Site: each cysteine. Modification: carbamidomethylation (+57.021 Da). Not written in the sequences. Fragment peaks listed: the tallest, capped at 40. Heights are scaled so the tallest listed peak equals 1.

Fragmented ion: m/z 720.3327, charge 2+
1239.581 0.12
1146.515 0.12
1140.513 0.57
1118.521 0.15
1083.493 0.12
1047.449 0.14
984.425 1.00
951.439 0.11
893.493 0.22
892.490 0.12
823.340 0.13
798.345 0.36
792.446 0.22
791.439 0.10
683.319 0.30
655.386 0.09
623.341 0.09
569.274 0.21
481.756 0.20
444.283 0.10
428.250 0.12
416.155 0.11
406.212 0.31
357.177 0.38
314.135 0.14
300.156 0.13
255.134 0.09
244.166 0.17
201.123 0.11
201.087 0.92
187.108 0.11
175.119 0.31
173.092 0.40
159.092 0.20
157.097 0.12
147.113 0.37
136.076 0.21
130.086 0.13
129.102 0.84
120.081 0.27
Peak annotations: y1 +K (147.113); y3 +CV (406.212); y4 +Y (569.274); y5 +N (683.319); y6 +D (798.345); y7 +W (984.425); y8 +V (1083.493); y9 +G (1140.513); y10 +V (1239.581); b2 +AE (201.087); b3 +V (300.156); b4 +G (357.177); y1-H2O (129.102); y1-NH3 (130.086); a2 (173.092); int VG (157.097); int WDN (416.155); imm. Y (136.076); imm. W (159.092)
Top candidate: AEVGVWDNYCVK
Estimated probability: 99%
Modifications: only the fixed ones
Elemental formula: C64H94N16O20S
Monoisotopic mass: 1438.6551 Da
Neutral mass: 1438.651 Da
Order not shown by the fragments: A1-E2, C10-V11

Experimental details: Derived from Homo sapiens. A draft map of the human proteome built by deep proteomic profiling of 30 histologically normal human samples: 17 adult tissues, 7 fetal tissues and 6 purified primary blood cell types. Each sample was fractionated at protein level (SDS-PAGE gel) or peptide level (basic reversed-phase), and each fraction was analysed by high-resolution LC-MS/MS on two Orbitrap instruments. The sample: clinical group: histologically normal; time: fetal; material: gut; extract: basic reversed-phase peptide fractionation; method: basic reversed-phase fractionation, LTQ Orbitrap Elite; fraction: 06. Method used for fragmentation: HCD.